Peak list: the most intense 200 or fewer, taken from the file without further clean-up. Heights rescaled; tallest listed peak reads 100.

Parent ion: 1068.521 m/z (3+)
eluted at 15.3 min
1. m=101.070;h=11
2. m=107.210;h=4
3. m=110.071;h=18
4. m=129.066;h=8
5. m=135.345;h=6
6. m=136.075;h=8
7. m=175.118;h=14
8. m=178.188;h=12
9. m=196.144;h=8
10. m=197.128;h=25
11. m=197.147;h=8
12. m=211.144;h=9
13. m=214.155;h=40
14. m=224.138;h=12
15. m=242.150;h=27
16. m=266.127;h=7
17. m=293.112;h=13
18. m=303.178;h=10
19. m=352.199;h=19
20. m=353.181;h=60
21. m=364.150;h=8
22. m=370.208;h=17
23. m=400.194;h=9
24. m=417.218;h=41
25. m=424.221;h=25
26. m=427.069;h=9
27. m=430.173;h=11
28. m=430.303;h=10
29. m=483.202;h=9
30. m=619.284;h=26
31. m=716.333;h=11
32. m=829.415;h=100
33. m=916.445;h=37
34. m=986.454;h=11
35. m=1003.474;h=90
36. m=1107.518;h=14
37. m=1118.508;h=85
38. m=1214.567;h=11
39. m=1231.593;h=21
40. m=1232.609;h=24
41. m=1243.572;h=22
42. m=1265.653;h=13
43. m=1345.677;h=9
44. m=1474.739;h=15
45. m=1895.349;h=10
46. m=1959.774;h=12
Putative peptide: QLQAYEVEYHVLQEELIDSSPLSDNQR
ID confidence: highly likely
Runners-up: nothing close
Share of listed intensity explained: 79%
Bond coverage: 11 of 26
Neutral mass: 3202.541 Da
Assignments: 101.07 = a1 | 110.07 = imm. H | 136.08 = imm. Y | 175.12 = y1 | 211.14 = internal-PL | 214.16 = a2 | 224.14 = b2-18 | 242.15 = b2 | 293.11 = internal-YE | 303.18 = y2 | 352.20 = b3-18 | 353.18 = b3-17 | 364.15 = internal-AYE | 370.21 = b3 | 400.19 = y3-17 | 417.22 = y3 | 424.22 = b4-17 | 430.17 = internal-EYH | 619.28 = y5 | 716.33 = b6-17 | 829.42 = y7 | 916.45 = y8 | 986.45 = y9-17 | 1003.47 = y9 | 1118.51 = y10 | 1214.57 = y11-17 | 1231.59 = y11 | 1243.57 = b10-18

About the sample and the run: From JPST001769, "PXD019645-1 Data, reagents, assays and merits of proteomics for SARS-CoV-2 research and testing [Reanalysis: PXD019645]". The peptides come from proteins digested with trypsin. Which instrument? Orbitrap Fusion Lumos.